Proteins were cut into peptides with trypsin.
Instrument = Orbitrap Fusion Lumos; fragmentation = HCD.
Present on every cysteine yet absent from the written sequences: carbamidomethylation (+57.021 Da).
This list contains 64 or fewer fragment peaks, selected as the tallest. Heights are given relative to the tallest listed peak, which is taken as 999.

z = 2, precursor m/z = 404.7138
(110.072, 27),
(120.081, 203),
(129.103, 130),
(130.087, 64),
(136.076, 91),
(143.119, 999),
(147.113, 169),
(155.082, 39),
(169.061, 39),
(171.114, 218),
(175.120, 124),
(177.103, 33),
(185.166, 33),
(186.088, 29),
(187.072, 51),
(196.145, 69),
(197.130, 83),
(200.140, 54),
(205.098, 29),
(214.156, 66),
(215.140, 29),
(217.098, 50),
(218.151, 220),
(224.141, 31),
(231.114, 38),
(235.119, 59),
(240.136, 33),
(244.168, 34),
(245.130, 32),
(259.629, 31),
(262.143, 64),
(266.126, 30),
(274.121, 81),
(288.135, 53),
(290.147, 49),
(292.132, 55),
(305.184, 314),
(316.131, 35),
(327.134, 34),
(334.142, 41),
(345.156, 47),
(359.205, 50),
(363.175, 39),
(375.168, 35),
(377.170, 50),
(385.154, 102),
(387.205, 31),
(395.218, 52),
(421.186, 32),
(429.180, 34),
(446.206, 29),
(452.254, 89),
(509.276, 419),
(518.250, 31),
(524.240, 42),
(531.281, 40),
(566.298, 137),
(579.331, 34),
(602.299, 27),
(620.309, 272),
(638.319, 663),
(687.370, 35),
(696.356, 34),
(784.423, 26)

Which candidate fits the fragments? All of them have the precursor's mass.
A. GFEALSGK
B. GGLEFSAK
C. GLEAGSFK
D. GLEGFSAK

D, peptide GLEGFSAK. Ion matches (b and y): 3 for A, 4 for B, 4 for C and 7 for D.

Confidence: 99%
Ion assignments: F immonium at 120.081, y(1)-H2O at 129.103, y(1)-NH3 at 130.087, a(2) at 143.119, y(1) at 147.113, EG-H2O internal at 169.061, b(2) at 171.114, GF-CO internal at 177.103, EG internal at 187.072, y(2)-H2O at 200.140, GF internal at 205.098, y(2) at 218.151, GFS-H2O internal at 274.121, GFS internal at 292.132, y(3) at 305.184, EGF-H2O internal at 316.131, EGF internal at 334.142, y(4) at 452.254, y(5) at 509.276, y(6)-H2O at 620.309, y(6) at 638.319